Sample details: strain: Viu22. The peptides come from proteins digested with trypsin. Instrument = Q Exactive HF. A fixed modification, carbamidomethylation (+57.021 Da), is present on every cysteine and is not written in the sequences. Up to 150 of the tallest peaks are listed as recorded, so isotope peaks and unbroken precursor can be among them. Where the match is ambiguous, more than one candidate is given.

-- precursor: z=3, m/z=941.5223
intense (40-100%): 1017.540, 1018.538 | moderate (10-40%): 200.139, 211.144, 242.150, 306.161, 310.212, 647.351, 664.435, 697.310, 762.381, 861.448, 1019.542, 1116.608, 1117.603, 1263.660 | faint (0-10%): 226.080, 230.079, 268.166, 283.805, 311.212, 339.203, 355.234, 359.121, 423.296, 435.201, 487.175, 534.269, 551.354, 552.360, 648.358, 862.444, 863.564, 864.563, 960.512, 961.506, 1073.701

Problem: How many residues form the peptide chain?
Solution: Residue count: 26.

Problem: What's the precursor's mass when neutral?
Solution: It comes to 2821.545 Da, via (m/z − 1.00728) × 3.

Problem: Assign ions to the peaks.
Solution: b2 (200.139) | int PL (211.144) | int IQ (242.150) | int PIG (268.166) | y2 (306.161) | int PLV (310.212) | int PLV M+1 (311.212) | int QLP (339.203) | int IQL (355.234) | int END (359.121) | int PLVI (423.296) | y3 (435.201) | y4 (534.269) | int PLVIQ (551.354) | y5 (647.351) | y5 M+1 (648.358) | int PLVIQL (664.435) | y6 (762.381) | y7 (861.448) | y7 M+1 (862.444) | b8 (863.564) | b8 M+1 (864.563) | y8 (960.512) | y9 (1017.540) | y9 M+1 (1018.538) | y9 M+2 (1019.542) | b10 (1073.701) | y10 (1116.608) | y10 M+1 (1117.603) | y11 (1263.660)

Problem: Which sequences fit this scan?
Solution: AKPLVIQLPIGAENDFVGVVDLVEMR
Assignment confidence: near certain